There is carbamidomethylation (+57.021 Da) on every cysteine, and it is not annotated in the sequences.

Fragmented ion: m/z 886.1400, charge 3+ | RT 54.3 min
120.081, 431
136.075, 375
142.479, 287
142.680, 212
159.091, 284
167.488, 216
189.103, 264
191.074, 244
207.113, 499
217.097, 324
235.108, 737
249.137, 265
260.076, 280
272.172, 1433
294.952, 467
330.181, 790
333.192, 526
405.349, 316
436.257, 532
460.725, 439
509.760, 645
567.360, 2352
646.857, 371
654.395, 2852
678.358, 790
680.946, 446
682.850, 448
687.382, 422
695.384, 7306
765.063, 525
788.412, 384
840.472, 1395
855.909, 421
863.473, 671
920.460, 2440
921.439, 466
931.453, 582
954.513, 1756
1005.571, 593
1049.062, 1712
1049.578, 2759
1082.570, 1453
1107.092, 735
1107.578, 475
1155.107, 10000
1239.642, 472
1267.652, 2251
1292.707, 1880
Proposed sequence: FSLPDSGARPPAAPPLQNWSPVVPR
Certainty: secure
PTMs: none
Monoisotopic mass: 2655.3922 Da
Precursor mass error: +2.3 ppm
Intensity explained: 73%
Cleavages seen: 12 of 24
Source protein: KN motif and ankyrin repeat domain-containing protein 4 (KANK4, Q5T7N3)
Location: 73-97
Organism: Homo sapiens
Labelled peaks:
120.081, 431 imm F
136.075, 375 ?
142.479, 287 ?
142.680, 212 ?
159.091, 284 imm W
167.488, 216 ?
189.103, 264 ?
191.074, 244 ?
207.113, 499 a(2)
217.097, 324 b(2)-H2O
235.108, 737 b(2)
249.137, 265 ?
260.076, 280 ?
272.172, 1433 y(2)
294.952, 467 ?
330.181, 790 b(3)-H2O
333.192, 526 ?
405.349, 316 ?
436.257, 532 int PPLQ
460.725, 439 ?
509.760, 645 ?
567.360, 2352 y(5)
646.857, 371 y(11)²⁺
654.395, 2852 y(6)
678.358, 790 ?
680.946, 446 ?
682.850, 448 b(14)²⁺
687.382, 422 ?
695.384, 7306 y(12)²⁺
765.063, 525 ?
788.412, 384 ?
840.472, 1395 y(7)
855.909, 421 ?
863.473, 671 y(16)²⁺
920.460, 2440 ?
921.439, 466 ?
931.453, 582 b(9)
954.513, 1756 y(8)
1005.571, 593 ?
1049.062, 1712 y(20)²⁺
1049.578, 2759 ?
1082.570, 1453 y(9)
1107.092, 735 ?
1107.578, 475 ?
1155.107, 10000 y(22)²⁺
1239.642, 472 a(13)
1267.652, 2251 b(13)
1292.707, 1880 y(11)

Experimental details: Origin (species): Homo sapiens. Fragmentation used: HCD.